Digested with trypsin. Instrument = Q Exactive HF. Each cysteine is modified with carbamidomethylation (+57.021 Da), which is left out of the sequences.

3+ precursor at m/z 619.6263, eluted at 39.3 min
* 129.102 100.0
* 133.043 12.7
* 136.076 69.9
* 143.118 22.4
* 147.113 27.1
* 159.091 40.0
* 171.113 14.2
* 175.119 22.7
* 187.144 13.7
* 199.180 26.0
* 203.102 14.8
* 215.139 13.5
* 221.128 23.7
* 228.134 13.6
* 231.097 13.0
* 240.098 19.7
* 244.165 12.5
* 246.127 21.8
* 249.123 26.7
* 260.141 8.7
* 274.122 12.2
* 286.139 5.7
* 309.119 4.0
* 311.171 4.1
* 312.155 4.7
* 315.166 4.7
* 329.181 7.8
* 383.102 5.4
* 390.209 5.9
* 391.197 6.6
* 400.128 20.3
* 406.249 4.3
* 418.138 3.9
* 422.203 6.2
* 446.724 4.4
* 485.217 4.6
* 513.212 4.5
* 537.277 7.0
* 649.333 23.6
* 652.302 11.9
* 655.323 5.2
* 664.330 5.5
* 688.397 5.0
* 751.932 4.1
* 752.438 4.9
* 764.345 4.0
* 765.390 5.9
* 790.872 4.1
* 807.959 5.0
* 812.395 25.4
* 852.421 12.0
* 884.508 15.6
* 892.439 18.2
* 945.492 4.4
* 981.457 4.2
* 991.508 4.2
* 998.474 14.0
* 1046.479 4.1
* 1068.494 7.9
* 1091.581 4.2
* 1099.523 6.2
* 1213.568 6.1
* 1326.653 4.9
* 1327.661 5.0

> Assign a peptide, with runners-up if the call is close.
- EQCIINTWYGGEMKK 0.99

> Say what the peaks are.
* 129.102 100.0 y1-H2O
* 133.043 12.7 imm. C(cam)
* 136.076 69.9 imm. Y
* 143.118 22.4 unknown
* 147.113 27.1 y1
* 159.091 40.0 imm. W
* 171.113 14.2 unknown
* 175.119 22.7 unknown
* 187.144 13.7 unknown
* 199.180 26.0 unknown
* 203.102 14.8 unknown
* 215.139 13.5 unknown
* 221.128 23.7 unknown
* 228.134 13.6 unknown
* 231.097 13.0 unknown
* 240.098 19.7 b2-H2O
* 244.165 12.5 unknown
* 246.127 21.8 unknown
* 249.123 26.7 unknown
* 260.141 8.7 unknown
* 274.122 12.2 unknown
* 286.139 5.7 unknown
* 309.119 4.0 unknown
* 311.171 4.1 internal-INT-H2O
* 312.155 4.7 unknown
* 315.166 4.7 unknown
* 329.181 7.8 internal-INT
* 383.102 5.4 unknown
* 390.209 5.9 unknown
* 391.197 6.6 unknown
* 400.128 20.3 b3-H2O
* 406.249 4.3 y3
* 418.138 3.9 b3
* 422.203 6.2 unknown
* 446.724 4.4 unknown
* 485.217 4.6 unknown
* 513.212 4.5 b4-H2O
* 537.277 7.0 unknown
* 649.333 23.6 y6
* 652.302 11.9 unknown
* 655.323 5.2 y11-NH3^2
* 664.330 5.5 unknown
* 688.397 5.0 unknown
* 751.932 4.1 unknown
* 752.438 4.9 unknown
* 764.345 4.0 unknown
* 765.390 5.9 unknown
* 790.872 4.1 unknown
* 807.959 5.0 unknown
* 812.395 25.4 y7
* 852.421 12.0 unknown
* 884.508 15.6 unknown
* 892.439 18.2 unknown
* 945.492 4.4 unknown
* 981.457 4.2 y8-NH3
* 991.508 4.2 unknown
* 998.474 14.0 y8
* 1046.479 4.1 unknown
* 1068.494 7.9 unknown
* 1091.581 4.2 unknown
* 1099.523 6.2 y9
* 1213.568 6.1 y10
* 1326.653 4.9 y11
* 1327.661 5.0 y11 13C

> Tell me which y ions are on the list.
y1, y3, y6, y7, y8, y9, y10 and y11.

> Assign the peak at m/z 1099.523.
The peak at m/z 1099.523 is y9: the last 9 residues (TWYGGEMKK), charge 1+.

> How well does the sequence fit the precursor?
A theoretical m/z of 619.6272 puts the error at -1.4 ppm.

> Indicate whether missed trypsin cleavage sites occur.
The number of missed sites is 1: after K14.